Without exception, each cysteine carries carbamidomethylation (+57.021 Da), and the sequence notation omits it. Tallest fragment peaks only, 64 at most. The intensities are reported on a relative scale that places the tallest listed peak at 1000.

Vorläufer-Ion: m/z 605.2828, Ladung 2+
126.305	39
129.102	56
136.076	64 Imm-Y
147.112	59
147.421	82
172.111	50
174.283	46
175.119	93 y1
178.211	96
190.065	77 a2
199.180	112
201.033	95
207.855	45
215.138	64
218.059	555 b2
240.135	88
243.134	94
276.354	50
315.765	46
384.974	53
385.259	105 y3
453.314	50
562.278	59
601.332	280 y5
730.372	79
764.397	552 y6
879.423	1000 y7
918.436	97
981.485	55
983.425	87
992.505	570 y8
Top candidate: GCIDYSEPIR
Certainty: 99%
Other contenders: none
Chemical formula: C51H80N14O18S
Cleavages seen: 6 of 9
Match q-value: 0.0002
From protein: snRNA-activating protein complex subunit 3 (LOC113503386, A0A7E5WLV5)
Organism: Trichoplusia ni

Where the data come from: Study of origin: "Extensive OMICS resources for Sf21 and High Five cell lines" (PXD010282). Species listed for the study: Spodoptera frugiperda and Trichoplusia ni. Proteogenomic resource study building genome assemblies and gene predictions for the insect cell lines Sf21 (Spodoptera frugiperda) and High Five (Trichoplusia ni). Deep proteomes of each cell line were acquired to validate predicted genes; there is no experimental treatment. Conditions of this sample: strain: High Five; material: cells; extract: tryptic peptides, high pH reversed-phase prefractionated; method: MaxQuant Andromeda peak list, HCD FTMS. Proteins were subjected to digestion with trypsin. Where isotope peaks gave a fragment's charge, it was converted to its singly charged m/z.